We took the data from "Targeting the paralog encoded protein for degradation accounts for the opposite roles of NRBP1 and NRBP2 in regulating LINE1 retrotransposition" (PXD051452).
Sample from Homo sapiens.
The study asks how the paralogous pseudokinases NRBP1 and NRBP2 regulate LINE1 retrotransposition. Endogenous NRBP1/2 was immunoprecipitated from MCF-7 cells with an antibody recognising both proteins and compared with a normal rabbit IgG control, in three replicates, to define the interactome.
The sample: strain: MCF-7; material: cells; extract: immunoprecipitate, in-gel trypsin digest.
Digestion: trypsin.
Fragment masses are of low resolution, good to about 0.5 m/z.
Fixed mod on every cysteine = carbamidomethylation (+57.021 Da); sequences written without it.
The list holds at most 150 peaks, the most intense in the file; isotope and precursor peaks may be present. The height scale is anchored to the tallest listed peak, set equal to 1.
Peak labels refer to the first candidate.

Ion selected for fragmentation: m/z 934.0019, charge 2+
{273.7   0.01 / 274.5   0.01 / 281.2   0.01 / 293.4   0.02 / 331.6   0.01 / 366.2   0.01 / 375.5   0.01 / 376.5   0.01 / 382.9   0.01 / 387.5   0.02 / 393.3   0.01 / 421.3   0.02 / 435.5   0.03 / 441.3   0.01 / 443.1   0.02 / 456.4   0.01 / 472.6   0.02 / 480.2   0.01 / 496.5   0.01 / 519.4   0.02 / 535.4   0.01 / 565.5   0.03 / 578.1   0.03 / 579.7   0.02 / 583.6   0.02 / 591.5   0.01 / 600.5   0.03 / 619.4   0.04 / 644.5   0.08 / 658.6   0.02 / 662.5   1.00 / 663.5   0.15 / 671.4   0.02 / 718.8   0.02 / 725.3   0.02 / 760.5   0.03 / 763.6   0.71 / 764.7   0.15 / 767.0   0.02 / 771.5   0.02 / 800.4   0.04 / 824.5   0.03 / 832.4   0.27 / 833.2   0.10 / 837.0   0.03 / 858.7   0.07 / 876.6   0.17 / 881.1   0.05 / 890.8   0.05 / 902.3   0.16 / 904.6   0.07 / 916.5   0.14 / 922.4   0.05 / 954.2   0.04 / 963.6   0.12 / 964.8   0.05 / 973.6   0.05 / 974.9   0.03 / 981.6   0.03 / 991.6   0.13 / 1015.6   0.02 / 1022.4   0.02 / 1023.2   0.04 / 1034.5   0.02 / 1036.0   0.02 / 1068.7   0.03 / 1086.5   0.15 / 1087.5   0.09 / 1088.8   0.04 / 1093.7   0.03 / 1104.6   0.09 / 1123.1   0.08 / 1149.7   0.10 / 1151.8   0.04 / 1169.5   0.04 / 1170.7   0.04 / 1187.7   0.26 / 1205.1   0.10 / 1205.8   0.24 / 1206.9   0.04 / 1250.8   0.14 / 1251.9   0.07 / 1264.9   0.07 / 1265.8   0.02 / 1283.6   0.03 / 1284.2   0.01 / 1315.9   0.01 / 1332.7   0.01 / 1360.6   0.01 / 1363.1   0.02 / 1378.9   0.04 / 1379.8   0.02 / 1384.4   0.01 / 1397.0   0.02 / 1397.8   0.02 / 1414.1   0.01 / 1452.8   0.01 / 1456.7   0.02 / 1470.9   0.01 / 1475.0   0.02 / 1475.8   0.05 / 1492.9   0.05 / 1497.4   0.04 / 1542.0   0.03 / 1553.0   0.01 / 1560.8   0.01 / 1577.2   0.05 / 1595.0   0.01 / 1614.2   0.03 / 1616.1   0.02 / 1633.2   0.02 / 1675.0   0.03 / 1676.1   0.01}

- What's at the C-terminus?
  R (arginine).

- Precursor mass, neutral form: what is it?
  The calculation (m/z − 1.00728) × 2 returns 1865.989 Da.

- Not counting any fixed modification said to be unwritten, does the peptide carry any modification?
  Yes. Mods: oxidation to kynurenine on W13.

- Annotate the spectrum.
  662.5 -> y5; 763.6 -> y6; 1187.7 -> b11-H2O; 1205.8 -> b11; 876.6 -> y7; 764.7 -> y6 iso1; 663.5 -> y5 iso1; 1250.8 -> y11; 991.6 -> b9; 963.6 -> y8; 1149.7 -> y10; 1104.6 -> b10; 644.5 -> y5-H2O; 904.6 -> b8; 1251.9 -> y11 iso1; 973.6 -> b9-H2O; 1492.9 -> b13; 1475.8 -> b13-NH3; 1206.9 -> b11 iso1; 1378.9 -> y12; 1542.0 -> y13; 1675.0 -> b15-H2O; 565.5 -> y4; 600.5 -> b5-NH3; 771.5 -> y13++; 1379.8 -> y12 iso1; 1676.1 -> b15-H2O iso1

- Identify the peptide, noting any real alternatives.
  1) IVLYQTDASLTPW[Trp->Kynurenin]TVR (prob. 0.90)

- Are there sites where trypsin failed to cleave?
  There are none.

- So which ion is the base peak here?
  The identity of the m/z 662.5 peak is y5: the last 5 residues (PWTVR), charge 1+.